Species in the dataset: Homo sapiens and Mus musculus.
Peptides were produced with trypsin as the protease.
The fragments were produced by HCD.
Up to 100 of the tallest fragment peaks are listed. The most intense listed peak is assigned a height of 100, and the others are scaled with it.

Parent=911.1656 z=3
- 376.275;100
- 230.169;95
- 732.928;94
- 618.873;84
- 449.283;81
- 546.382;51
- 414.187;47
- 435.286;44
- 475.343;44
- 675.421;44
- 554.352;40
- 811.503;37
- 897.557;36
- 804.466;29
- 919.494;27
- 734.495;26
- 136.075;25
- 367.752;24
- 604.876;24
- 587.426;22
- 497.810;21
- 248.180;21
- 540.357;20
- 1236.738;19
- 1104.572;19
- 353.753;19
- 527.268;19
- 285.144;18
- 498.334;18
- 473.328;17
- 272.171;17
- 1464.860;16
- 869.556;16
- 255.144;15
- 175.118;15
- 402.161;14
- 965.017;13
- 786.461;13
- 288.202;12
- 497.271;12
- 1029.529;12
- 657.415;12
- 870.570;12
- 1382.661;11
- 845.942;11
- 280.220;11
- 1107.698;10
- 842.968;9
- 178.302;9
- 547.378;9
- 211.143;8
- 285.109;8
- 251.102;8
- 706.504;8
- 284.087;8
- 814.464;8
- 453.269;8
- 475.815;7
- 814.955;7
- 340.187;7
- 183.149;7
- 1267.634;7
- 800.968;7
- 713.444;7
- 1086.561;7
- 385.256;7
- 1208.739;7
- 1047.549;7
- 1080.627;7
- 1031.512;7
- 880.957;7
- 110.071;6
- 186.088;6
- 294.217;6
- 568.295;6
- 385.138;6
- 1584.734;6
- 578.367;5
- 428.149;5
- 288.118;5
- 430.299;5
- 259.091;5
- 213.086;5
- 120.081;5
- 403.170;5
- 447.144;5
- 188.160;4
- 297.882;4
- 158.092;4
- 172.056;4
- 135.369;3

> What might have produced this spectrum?
#1 [TMT6plex]-K[TMT6plex]FYPLEIDYGQDEEAVK[TMT6plex]: 99%

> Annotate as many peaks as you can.
imm. F 120.081, imm. Y 136.075, internal-GQ-CO 158.092, internal-PL-CO 183.149, internal-GQ 186.088, internal-PL 211.143, tag ion 230.169, internal-EE 259.091, b1++ 294.217, internal-PLE 340.187, b2++ 367.752, y1 376.275, b3++ 449.283, internal-PLEI 453.269, y2 475.343, b4++ 497.810, y3 546.382, b5++ 554.352, internal-PLEID 568.295, b1 587.426, b6++ 618.873, y4-H2O 657.415, y4 675.421, a2 706.504, b8++ 732.928, b2 734.495, y5-H2O 786.461, y5 804.466, b9++ 814.464, b10++ 842.968, a3 869.556, b3 897.557, y6 919.494, y7 1047.549, y8-H2O 1086.561, y8 1104.572, b5 1107.698, a6 1208.739, b6 1236.738, y9 1267.634, y10 1382.661, b8 1464.860

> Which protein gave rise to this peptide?
Poly [ADP-ribose] polymerase 1 (PARP1, P09874, Homo sapiens), residues 637 to 653; number of other genes with the same peptide: 1.